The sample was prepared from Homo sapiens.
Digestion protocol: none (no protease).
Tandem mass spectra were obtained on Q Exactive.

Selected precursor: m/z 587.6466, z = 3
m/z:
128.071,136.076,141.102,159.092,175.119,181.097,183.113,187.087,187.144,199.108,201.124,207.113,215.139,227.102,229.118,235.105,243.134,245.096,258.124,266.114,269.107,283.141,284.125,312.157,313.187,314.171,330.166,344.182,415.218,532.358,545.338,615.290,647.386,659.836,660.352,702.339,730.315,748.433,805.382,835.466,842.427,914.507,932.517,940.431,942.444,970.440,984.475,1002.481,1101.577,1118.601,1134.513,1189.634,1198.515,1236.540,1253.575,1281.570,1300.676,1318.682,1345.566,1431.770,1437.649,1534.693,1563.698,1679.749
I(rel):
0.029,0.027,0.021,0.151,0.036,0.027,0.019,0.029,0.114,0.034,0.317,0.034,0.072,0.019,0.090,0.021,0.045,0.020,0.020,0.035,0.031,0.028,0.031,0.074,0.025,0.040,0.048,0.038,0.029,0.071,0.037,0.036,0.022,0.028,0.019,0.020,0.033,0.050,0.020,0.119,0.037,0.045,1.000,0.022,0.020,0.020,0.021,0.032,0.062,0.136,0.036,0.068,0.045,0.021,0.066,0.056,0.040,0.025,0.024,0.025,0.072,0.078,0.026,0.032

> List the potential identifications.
{"DLTLEAWPSTDKTKR": "99%"}

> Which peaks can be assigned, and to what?
175.12,y1 +R
532.36,y4 +KTK
647.39,y5 +D
748.43,y6 +T
835.47,y7 +S
932.52,y8 +P
1118.60,y9 +W
1189.63,y10 +A
1318.68,y11 +E
659.84,y11^2+
1431.77,y12 +L
229.12,b2 +DL
330.17,b3 +T
914.51,y8-18
1101.58,y9-17
1300.68,y11-18
312.16,b3-18
201.12,a2
187.14,int LT-28
215.14,int LT
243.13,int LE
258.12,int AW
314.17,int LEA
344.18,int TLE
415.22,int TLEA
159.09,imm. W

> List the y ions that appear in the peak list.
y1, y4, y5, y6, y7, y8, y9, y10, y11 and y12.

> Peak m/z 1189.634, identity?
The ion y10 accounts for m/z 1189.634: the last 10 residues (AWPSTDKTKR), charge 1+.